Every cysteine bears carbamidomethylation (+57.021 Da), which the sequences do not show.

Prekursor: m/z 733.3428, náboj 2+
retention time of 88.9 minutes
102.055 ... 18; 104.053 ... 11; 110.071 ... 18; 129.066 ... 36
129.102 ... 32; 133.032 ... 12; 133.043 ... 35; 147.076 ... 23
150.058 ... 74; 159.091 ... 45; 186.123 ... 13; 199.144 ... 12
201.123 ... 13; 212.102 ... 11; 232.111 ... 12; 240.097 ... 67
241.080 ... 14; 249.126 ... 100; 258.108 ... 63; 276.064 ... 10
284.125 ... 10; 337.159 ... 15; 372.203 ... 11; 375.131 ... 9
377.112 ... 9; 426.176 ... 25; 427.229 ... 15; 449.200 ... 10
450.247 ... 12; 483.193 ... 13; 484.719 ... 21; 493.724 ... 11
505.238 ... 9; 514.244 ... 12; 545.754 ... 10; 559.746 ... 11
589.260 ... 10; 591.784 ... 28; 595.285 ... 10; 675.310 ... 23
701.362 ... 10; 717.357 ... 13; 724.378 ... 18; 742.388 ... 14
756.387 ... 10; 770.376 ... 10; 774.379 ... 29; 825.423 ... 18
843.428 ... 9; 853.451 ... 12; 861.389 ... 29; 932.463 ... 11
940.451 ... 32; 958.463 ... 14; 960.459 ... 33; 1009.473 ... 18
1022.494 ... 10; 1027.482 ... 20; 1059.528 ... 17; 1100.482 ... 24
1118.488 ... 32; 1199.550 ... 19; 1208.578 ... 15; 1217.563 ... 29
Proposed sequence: EQWGKLTDCVVM (confidence 0.99)
Modifications: only the fixed ones; Molecular formula: C63H100N16O20S2; Precursor mass error: -2.1 ppm; Explained intensity: 58%; Backbone bonds with an ion: 8 of 11; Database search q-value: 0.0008; Protein match: Heterogeneous nuclear ribonucleoproteins A2/B1 (HNRNPA2B1, P22626); Residues: 42-53; Peptide ends: one end was not made by the enzyme
Fragment annotation: 102.055 (a1) | 104.053 (M immonium) | 133.043 (C(cam) immonium) | 150.058 (y1) | 159.091 (W immonium) | 186.123 (int(GK)) | 199.144 (int(VV)) | 240.097 (b2-H2O) | 241.080 (b2-NH3) | 249.126 (y2) | 258.108 (b2) | 276.064 (int(DC)) | 372.203 (int(WGK)) | 375.131 (int(DCV)) | 377.112 (int(TDC)) | 426.176 (b3-H2O) | 483.193 (b4-H2O) | 559.746 (b9(2+)) | 724.378 (b6-H2O) | 742.388 (b6) | 825.423 (b7-H2O) | 843.428 (b7) | 940.451 (b8-H2O) | 958.463 (b8) | 1022.494 (y9) | 1100.482 (b9-H2O) | 1118.488 (b9) | 1199.550 (b10-H2O) | 1208.578 (y10) | 1217.563 (b10)

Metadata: The sample is from Homo sapiens. Recorded for this sample: material: prefrontal cortex, sarkosyl-insoluble filament extract; clinical group: FTLD-TDP type C; extract: sarkosyl-insoluble, chymotrypsin digest; fraction: 4. Enzyme used for proteolysis: chymotrypsin. For these measurements the instrument was Q Exactive Plus and fragmentation was done by HCD.